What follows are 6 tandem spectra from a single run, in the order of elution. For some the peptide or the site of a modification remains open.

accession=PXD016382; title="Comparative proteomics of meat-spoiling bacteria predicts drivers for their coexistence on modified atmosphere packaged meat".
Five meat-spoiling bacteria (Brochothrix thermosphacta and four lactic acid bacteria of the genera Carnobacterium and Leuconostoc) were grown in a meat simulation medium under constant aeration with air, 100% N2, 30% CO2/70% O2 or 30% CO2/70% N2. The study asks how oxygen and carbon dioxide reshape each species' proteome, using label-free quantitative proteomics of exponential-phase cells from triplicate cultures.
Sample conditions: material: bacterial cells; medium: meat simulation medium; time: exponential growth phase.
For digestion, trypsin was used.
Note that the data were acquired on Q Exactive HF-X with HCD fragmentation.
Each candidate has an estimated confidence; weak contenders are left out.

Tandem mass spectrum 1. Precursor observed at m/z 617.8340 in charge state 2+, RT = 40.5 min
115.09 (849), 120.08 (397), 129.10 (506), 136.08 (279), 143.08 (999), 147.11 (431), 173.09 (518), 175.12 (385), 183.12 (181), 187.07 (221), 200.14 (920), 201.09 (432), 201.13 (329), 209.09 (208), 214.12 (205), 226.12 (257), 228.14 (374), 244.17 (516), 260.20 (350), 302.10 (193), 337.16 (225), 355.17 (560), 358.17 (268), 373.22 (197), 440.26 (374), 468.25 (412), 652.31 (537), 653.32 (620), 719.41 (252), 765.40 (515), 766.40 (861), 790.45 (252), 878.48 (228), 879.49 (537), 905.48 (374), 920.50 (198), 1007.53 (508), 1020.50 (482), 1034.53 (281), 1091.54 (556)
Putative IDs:
* NLSNVQVMTTK, strong, 90%
Modified residues: none
Stretches of unproven order: N1-L2, N4-T10
Annotation: a2 200.14, y9 1007.53, y1 147.11, b2 228.14, y8 920.50

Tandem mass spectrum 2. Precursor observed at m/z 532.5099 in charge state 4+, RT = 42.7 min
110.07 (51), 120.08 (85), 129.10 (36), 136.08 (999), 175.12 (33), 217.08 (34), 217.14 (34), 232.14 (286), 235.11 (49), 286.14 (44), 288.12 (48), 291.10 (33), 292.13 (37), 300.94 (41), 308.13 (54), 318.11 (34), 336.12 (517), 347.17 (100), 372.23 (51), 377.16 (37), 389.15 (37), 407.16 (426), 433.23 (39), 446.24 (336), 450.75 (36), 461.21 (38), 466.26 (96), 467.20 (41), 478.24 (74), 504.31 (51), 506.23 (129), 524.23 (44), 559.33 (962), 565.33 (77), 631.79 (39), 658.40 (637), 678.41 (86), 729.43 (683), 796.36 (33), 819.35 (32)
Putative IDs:
* QQHFPNLDTIHNYEQDK, weak, 60%
Annotation: Imm-Y 136.08, Imm-F 120.08, Imm-H 110.07, b4-NH3 524.23, y7++ 467.20, y10++ 631.79, b3-NH3 377.16, y1-H2O 129.10, y6 796.36

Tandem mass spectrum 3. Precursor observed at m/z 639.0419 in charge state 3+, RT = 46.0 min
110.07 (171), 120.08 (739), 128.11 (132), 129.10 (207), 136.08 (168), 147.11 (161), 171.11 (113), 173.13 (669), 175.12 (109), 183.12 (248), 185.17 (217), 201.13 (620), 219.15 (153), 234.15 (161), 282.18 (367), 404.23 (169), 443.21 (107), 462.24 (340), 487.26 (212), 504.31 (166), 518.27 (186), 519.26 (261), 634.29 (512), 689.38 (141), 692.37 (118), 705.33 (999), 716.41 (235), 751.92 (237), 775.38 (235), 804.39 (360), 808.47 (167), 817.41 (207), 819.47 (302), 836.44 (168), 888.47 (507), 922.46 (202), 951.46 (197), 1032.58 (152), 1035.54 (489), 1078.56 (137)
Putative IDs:
* VTVIATGLQNVTVDSAAKK, strong, 90%
Modified residues: none
Stretches of unproven order: V1-T2, T6-Q9, N10-V11, T12-K18
Annotation: a2 173.13, b2 201.13, b3-H2O 282.18, y8 819.47, b2-H2O 183.12, y15++ 751.92, y14++ 716.41, y1-H2O 129.10, y16++ 808.47, y1 147.11, y10 1032.58

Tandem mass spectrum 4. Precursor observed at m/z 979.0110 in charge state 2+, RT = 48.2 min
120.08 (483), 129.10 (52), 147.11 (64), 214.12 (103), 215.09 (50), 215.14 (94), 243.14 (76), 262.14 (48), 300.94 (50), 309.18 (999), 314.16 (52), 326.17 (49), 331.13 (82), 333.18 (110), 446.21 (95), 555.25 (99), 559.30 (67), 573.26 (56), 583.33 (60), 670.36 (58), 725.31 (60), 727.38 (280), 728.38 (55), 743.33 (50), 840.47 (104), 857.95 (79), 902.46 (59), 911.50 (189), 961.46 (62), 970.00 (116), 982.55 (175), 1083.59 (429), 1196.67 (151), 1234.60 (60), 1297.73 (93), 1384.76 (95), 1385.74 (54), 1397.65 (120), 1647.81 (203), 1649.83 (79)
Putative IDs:
* ELTNDSTITAAIGSHIADK, very strong, 99%
Modified residues: none
Stretches of unproven order: E1-L2, T3-D5, H15-I16
Annotation: y11 1083.59, y7 727.38, y9 911.50, y10 982.55, y12 1196.67, prec-H2O++ 970.00, y3 333.18, y8 840.47, b5-H2O 555.25, y14 1384.76, a2 215.14, y13 1297.73, int. TND 331.13, y17++ 857.95, b2 243.14, y1 147.11, y5 583.33, y6 670.36, b5 573.26, y1-H2O 129.10, b7-H2O 743.33, b3-H2O 326.17, y2 262.14

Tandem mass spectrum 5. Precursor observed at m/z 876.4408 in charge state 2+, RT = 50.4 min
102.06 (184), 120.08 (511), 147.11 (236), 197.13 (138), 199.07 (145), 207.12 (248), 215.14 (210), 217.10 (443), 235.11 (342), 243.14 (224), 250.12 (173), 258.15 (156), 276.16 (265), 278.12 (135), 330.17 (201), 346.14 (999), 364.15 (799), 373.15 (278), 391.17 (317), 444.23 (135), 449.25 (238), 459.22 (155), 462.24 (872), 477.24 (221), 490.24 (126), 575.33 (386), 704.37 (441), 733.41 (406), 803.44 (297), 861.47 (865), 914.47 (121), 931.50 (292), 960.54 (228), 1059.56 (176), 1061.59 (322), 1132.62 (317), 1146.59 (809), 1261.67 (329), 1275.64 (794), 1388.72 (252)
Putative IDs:
* FSEIESQQVEIWEK, very strong, 99%
Modified residues: none
Stretches of unproven order: F1-S2
Annotation: b3-H2O 346.14, y3 462.24, y9 1146.59, b3 364.15, y10 1275.64, Imm-F 120.08, b2-H2O 217.10, y5 704.37, y4 575.33, b2 235.11, y6 803.44, y7 931.50, y2 276.16, y11 1388.72, a2 207.12, a4 449.25, y1 147.11, int. EI 243.14, b4 477.24, int. EI-CO 215.14, int. SEI 330.17, Imm-E 102.06, y8 1059.56, y2-H2O 258.15, y3-H2O 444.23, y7-NH3 914.47
Probable second peptide in the scan: EFNVEATVGAPQVAYR [z=2] - b3 391.17, b4 490.24, y6 733.41, y8 861.47, y9 960.54, y10 1061.59, y11 1132.62, y12 1261.67

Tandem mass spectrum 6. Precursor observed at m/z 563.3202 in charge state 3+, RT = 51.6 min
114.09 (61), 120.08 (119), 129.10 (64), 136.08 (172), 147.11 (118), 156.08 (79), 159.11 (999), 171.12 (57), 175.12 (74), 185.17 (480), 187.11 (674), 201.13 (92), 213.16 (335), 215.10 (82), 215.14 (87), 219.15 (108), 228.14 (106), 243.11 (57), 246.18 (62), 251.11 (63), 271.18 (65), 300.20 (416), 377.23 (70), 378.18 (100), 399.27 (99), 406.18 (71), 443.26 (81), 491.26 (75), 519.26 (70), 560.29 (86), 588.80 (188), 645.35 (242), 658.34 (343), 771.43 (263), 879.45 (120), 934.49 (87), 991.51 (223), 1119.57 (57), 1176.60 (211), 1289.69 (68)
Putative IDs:
* SVLVLGGAGYIGSHMVK, very strong, 99%
Modified residues: none
Stretches of unproven order: S1-V2, G7-A8, G12-H14
Annotation: a2 159.11, b2 187.11, int. VL-CO 185.17, b3 300.20, y6 658.34, int. VL 213.16, y7 771.43, y13++ 645.35, y9 991.51, y12 1176.60, y12++ 588.80, Imm-Y 136.08, y1 147.11, int. LGG 228.14, b4 399.27, y8 934.49, y11++ 560.29, y3 377.23, y13 1289.69, y1-H2O 129.10, y2 246.18, y11 1119.57, int. LG 171.12, int. GGAG 243.11